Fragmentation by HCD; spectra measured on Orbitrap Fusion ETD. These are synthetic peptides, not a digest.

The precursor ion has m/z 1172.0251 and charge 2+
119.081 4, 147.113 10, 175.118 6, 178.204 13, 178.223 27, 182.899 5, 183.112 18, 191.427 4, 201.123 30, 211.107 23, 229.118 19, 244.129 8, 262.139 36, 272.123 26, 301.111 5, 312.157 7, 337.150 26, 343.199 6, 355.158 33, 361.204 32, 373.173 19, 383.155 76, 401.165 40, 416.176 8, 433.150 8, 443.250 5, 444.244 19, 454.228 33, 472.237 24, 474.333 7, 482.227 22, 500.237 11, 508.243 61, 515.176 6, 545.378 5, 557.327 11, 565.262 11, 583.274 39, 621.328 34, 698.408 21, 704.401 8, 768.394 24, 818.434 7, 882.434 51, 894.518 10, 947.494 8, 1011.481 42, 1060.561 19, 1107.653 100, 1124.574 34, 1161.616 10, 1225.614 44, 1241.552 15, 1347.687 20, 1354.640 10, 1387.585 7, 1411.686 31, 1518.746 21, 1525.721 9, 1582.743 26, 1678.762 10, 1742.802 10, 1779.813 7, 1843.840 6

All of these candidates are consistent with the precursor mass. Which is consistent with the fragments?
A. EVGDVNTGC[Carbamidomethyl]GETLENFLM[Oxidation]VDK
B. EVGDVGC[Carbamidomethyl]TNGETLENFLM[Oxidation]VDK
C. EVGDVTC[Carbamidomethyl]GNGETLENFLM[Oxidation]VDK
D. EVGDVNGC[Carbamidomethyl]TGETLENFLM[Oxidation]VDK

Answer: C

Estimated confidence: secure
Assignments:
m/z 383.155: b4-H2O
m/z 508.243: y4
m/z 882.434: y7
m/z 1225.614: y10
m/z 1011.481: y8
m/z 401.165: b4
m/z 583.274: b6-H2O
m/z 262.139: y2
m/z 621.328: y5
m/z 1124.574: y9
m/z 361.204: y3
m/z 1411.686: y12
m/z 201.123: a2
m/z 1582.743: y14
m/z 272.123: internal VGD
m/z 472.237: a5
m/z 768.394: y6
m/z 211.107: b2-H2O
m/z 482.227: b5-H2O
m/z 1518.746: y14-CH4SO
m/z 1347.687: y12-CH4SO
m/z 444.244: y4-CH4SO
m/z 373.173: a4
m/z 229.118: b2
m/z 1060.561: y9-CH4SO
m/z 557.327: y5-CH4SO
m/z 500.237: b5
m/z 147.113: y1
m/z 1161.616: y10-CH4SO
m/z 1678.762: y15-CH4SO
m/z 1354.640: y11
m/z 1742.802: y15
m/z 1525.721: y13
m/z 704.401: y6-CH4SO
m/z 244.129: y2-H2O
m/z 947.494: y8-CH4SO
m/z 433.150: internal TC[Carbamidomethyl]GN
m/z 818.434: y7-CH4SO
m/z 1779.813: y16-CH4SO
m/z 1843.840: y16
m/z 343.199: y3-H2O
m/z 301.111: internal NGE